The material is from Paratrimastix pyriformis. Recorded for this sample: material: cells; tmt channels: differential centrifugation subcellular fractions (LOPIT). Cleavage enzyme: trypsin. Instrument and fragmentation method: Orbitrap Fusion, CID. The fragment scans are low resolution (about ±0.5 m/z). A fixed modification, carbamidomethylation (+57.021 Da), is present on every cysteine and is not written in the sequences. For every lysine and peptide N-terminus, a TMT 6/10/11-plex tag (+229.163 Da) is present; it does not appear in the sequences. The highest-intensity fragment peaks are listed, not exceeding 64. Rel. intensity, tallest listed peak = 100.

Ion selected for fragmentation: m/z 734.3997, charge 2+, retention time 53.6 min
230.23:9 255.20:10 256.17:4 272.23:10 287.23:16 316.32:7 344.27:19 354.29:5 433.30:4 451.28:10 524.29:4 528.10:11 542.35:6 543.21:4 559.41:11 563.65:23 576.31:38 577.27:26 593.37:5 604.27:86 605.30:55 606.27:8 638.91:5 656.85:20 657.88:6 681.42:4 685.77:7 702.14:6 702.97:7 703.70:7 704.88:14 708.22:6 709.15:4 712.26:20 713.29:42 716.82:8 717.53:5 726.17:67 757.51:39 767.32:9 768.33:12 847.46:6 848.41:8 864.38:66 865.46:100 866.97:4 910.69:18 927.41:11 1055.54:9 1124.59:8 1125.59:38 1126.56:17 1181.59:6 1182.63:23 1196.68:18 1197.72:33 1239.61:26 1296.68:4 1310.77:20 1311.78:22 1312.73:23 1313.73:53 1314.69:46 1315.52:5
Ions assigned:
255.20	y2-NH3
272.23	y2
287.23	b1
316.32	a2
344.27	b2
524.29	y5-H2O
542.35	y5
576.31	a4
604.27	b4
767.32	y7
847.46	y8-NH3
864.38	y8
1124.59	y10
1125.59	b9
1126.56	b9+i
1181.59	y11
1196.68	b10
Best match: GGPYPPQQAAPR 99%
Modified residues: only the fixed ones
Chemical formula: C63[13C]4H103N18[15N]O18
Theoretical neutral mass: 1466.7833 Da
Precursor mass error: +1.1 ppm
Explained intensity: 30%
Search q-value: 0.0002
Protein: Eukaryotic translation initiation factor 4G (PAPYR_1561, A0ABQ8URW8)
Taxon: Paratrimastix pyriformis
Measured neutral mass: 1466.785 Da